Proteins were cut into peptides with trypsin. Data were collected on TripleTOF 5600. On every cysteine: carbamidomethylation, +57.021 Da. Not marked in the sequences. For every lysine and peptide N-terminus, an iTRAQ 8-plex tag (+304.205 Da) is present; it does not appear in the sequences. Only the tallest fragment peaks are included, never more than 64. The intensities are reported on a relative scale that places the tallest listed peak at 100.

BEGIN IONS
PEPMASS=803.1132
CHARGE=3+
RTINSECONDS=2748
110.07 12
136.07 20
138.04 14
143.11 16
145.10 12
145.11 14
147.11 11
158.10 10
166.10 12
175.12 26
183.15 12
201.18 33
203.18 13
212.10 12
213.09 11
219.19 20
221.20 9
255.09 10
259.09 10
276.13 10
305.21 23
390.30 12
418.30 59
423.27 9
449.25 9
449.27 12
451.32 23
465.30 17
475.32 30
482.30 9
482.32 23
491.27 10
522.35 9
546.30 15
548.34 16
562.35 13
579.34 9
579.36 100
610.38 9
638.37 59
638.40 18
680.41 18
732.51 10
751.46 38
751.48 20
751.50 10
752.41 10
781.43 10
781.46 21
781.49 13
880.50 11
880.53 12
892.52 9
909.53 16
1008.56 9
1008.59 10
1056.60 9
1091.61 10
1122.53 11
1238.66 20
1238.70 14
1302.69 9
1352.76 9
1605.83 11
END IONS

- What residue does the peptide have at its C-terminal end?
  Arginine, R.

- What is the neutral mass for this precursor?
  It comes to 2406.318 Da, via (m/z − 1.00728) × 3.

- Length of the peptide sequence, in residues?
  A total of 18 residues.

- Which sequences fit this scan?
  * IGYIEQTEIFQTTPPPLR - firm, 99%

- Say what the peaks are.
  * 579.36 = y5
* 418.30 = b1
* 638.37 = b3
* 751.46 = b4
* 475.32 = b2
* 175.12 = y1
* 305.21 = tag ion
* 781.46 = y7
* 1238.66 = b8
* 136.07 = immonium Y
* 680.41 = y6
* 909.53 = y8
* 562.35 = y5-NH3
* 390.30 = a1
* 880.50 = b5
* 276.13 = FQ internal
* 1091.61 = b7-H2O
* 158.10 = y1-NH3
* 1056.60 = y9
* 610.38 = a3
* 1008.56 = b6

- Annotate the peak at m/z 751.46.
  The peak at m/z 751.46 is the ion b4, which here means the first 4 residues (IGYI), charge 1+.

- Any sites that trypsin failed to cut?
  Zero missed sites.

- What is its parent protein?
  Nop domain-containing protein (Ahy_B08g089716, A0A444XYP2), residues 273 to 290; it is shared, with other genes numbering 3.

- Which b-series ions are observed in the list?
  b1, b2, b3, b4, b5, b6 and b8.